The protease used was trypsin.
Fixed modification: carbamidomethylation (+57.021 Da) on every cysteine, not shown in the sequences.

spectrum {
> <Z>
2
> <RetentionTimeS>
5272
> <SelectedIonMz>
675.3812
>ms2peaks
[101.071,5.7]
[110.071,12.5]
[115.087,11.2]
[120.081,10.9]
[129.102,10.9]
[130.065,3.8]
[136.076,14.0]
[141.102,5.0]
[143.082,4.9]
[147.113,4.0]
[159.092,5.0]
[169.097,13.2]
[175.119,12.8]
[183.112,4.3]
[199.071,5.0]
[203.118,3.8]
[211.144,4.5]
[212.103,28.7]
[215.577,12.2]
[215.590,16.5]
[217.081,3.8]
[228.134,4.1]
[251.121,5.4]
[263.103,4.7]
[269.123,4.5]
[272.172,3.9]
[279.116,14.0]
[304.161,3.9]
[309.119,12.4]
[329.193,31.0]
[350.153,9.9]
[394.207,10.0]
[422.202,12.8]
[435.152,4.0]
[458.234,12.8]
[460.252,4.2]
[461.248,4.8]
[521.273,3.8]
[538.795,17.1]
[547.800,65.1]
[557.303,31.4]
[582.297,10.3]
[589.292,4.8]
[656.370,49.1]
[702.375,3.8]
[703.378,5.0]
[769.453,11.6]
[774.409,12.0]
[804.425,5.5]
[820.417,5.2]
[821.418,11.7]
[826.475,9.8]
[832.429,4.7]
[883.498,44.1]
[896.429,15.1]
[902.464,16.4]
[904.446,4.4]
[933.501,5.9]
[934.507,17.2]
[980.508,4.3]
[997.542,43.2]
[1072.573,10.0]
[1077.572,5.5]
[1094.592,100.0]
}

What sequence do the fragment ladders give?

Neutral precursor mass: 1348.748 Da, from m/z 675.3812 at charge 2+.

With water plus a proton (19.018) as the starting point, the y ladder from the C-terminus reads:
y1 175.119: +156.101 = R
y2 272.172: +97.053 = P
y3 329.193: +57.021 = G
y4 458.234: +129.041 = E
y5 557.303: +99.069 = V
y6 656.370: +99.067 = V
y7 769.453: +113.083 = L/I
y8 826.475: +57.022 = G
y9 883.498: +57.023 = G
y10 997.542: +114.044 = N
y11 1094.592: +97.050 = P
What is left from the last y ion to MH+: 255.16 = a gap that fits R + V (order open)

Result: [gap 255.16]PNGGLVVEGPR, incomplete where a mass is shown. I and L are not distinguished.

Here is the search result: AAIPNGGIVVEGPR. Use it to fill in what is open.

- AAI: calculated 255.158, observed 255.16
Total: 1348.746 Da calculated, 1348.748 Da from the precursor.

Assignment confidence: 99%
Ions assigned: 115.087 = a2+; 143.082 = b2+; 175.119 = y1+; 211.144 = int(IP); 212.103 = int(PN); 228.134 = int(GGI); 269.123 = int(PNG); 272.172 = y2+; 329.193 = y3+; 458.234 = y4+; 538.795 = y11-H2O++; 547.800 = y11++; 557.303 = y5+; 656.370 = y6+; 769.453 = y7+; 826.475 = y8+; 883.498 = y9+; 980.508 = y10-NH3+; 997.542 = y10+; 1077.572 = y11-NH3+; 1094.592 = y11+